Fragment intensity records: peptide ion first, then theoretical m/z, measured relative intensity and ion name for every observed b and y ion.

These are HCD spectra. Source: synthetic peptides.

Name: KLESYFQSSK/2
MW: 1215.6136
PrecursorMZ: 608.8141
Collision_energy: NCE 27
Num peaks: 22
147.113 12 y1
234.145 14 y2
242.186 20 b2
321.177 22 y3
371.229 15 b3
384.700 1 b6^2
448.729 1 b7^2
449.235 11 y4
458.261 3 b4
492.245 1 b8^2
535.761 1 b9^2
544.767 2 y9^2
596.304 20 y5
621.324 8 b5
759.367 13 y6
768.393 7 b6
846.399 46 y7
896.451 7 b7
975.442 100 y8
983.483 7 b8
1070.515 8 b9
1088.526 73 y9

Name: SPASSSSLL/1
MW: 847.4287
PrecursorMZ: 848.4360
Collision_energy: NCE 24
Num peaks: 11
185.092 5 b2
256.129 5 b3
343.161 14 b4
430.193 23 b5
506.282 5 y5
517.225 22 b6
593.314 20 y6
604.257 31 b7
664.351 15 y7
717.341 100 b8
761.404 11 y8

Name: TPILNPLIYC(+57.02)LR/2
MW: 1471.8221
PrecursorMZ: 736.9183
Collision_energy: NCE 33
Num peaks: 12
175.119 16 y1
199.108 17 b2
312.192 34 b3
425.276 16 b4
539.319 11 b5
611.297 16 y4
724.381 9 y5
837.465 10 y6
934.518 100 y7
1048.561 43 y8
1161.645 31 y9
1274.729 10 y10

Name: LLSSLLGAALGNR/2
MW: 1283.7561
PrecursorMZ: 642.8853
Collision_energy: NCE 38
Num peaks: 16
175.119 26 y1
227.175 45 b2
289.162 4 y2
314.207 14 b3
346.183 14 y3
401.239 9 b4
459.267 14 y4
514.324 5 b5
530.305 17 y5
601.342 15 y6
658.363 100 y7
771.447 73 y8
884.531 16 y9
971.563 17 y10
1058.595 65 y11
1171.679 3 y12

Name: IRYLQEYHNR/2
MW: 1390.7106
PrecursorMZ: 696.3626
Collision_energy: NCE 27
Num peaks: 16
175.119 65 y1
270.192 33 b2
289.162 18 y2
426.221 16 y3
552.285 14 b8^2
589.284 78 y4
609.307 22 b9^2
639.821 16 y9^2
718.327 18 y5
803.441 77 b6
846.385 23 y6
959.469 22 y7
966.504 23 b7
1103.563 21 b8
1122.533 100 y8
1217.606 58 b9